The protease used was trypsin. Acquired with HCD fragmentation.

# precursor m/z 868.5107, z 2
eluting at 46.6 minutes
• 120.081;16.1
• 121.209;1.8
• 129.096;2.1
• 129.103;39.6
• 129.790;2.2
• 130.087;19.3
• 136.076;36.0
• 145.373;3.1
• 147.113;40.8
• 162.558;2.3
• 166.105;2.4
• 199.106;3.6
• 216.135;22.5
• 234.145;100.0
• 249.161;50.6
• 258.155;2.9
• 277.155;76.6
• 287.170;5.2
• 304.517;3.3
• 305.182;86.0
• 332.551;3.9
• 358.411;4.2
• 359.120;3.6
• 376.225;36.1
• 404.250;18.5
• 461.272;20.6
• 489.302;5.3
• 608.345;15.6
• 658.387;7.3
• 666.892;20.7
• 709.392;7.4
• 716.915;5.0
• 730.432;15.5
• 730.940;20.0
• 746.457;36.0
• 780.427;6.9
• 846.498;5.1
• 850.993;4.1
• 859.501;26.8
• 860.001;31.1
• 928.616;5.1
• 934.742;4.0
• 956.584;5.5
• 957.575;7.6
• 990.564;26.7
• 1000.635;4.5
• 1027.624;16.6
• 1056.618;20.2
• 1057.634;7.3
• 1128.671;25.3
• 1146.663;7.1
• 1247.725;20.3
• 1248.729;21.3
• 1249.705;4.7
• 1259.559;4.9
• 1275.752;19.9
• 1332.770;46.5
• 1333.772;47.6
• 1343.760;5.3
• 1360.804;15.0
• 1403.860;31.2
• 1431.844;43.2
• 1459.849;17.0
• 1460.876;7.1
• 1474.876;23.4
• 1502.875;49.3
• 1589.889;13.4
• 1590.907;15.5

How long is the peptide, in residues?
Residues: 16.

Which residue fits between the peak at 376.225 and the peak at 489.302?
The residue matching the gap of 113.077 is leucine or isoleucine (L/I), residue mass 113.084.

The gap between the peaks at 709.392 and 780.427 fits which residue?
The gap amounts to 71.035; the matching residue is alanine (A) at residue mass 71.037.

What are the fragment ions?
120.081 [F immonium]; 129.103 [y1-H2O+]; 130.087 [y1-NH3+]; 136.076 [Y immonium]; 147.113 [y1+]; 216.135 [y2-H2O+]; 234.145 [y2+]; 249.161 [a2+]; 258.155 [int. TR]; 277.155 [b2+]; 287.170 [y3-H2O+]; 305.182 [y3+]; 376.225 [b3+]; 404.250 [y4+]; 461.272 [y5+]; 489.302 [b4+]; 608.345 [y6+]; 658.387 [b12-NH3++]; 666.892 [b12++]; 709.392 [y7+]; 730.432 [y14++]; 730.940 [y14++ M+1]; 746.457 [b6+]; 780.427 [y8+]; 859.501 [prec-H2O++]; 860.001 [prec-NH3++]; 956.584 [b8+]; 990.564 [y10+]; 1027.624 [b9+]; 1128.671 [b10+]; 1146.663 [y11+]; 1247.725 [y12+]; 1248.729 [y12+ M+1]; 1275.752 [b11+]; 1332.770 [b12+]; 1333.772 [b12+ M+1]; 1343.760 [y13-NH3+]; 1360.804 [y13+]; 1431.844 [b13+]; 1459.849 [y14+]; 1474.876 [a14+]; 1502.875 [b14+]; 1589.889 [b15+]

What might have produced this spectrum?
YLVITRPLATFGVASK
Reliability: 99%
Not ruled out: nothing close